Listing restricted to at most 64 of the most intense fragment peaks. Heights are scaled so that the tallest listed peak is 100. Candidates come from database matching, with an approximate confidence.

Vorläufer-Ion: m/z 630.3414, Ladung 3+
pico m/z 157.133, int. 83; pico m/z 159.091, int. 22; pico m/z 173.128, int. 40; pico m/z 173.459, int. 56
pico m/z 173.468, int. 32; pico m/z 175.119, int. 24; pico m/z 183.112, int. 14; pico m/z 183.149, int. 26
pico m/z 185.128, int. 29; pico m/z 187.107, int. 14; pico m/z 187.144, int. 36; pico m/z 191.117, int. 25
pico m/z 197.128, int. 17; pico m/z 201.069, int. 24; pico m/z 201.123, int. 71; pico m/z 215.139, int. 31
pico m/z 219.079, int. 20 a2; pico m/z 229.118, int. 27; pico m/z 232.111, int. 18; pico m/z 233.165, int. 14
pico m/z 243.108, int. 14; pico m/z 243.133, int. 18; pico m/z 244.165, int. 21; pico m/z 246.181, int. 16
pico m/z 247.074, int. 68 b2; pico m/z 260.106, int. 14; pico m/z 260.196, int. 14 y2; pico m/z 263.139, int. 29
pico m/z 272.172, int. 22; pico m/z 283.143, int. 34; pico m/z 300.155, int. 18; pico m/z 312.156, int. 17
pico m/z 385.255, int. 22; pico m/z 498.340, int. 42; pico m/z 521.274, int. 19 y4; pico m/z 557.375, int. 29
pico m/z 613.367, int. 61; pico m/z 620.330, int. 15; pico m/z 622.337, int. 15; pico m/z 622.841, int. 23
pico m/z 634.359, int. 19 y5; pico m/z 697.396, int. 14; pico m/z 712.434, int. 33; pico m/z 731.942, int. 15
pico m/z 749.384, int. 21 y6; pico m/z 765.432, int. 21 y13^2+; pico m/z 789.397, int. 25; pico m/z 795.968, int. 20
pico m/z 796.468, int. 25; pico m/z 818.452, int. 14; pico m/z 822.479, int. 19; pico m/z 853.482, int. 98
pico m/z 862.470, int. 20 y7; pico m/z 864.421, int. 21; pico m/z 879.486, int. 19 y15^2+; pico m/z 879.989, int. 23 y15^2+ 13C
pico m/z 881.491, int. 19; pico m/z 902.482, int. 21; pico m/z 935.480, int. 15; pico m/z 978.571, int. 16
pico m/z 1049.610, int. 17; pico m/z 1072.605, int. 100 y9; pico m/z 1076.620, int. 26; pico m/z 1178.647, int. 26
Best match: MDIETVKPILDIC[Carbamidomethyl]TLK (confidence 0.99)
PTMs: carbamidomethylation on C13
Molecular formula: C83H145N19O26S2
Theoretical neutral mass: 1888.0050 Da
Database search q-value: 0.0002
Residues the ladder does not order: E4-K7, P8-I9, C13-T14, L15-K16

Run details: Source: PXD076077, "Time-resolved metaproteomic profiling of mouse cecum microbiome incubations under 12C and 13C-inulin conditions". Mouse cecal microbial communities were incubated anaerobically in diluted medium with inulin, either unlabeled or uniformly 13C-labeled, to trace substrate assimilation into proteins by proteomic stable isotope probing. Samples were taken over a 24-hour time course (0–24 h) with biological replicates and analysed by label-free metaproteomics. Protein digestion was performed with trypsin. Spectra were acquired by HCD fragmentation; the instrument was Orbitrap Fusion.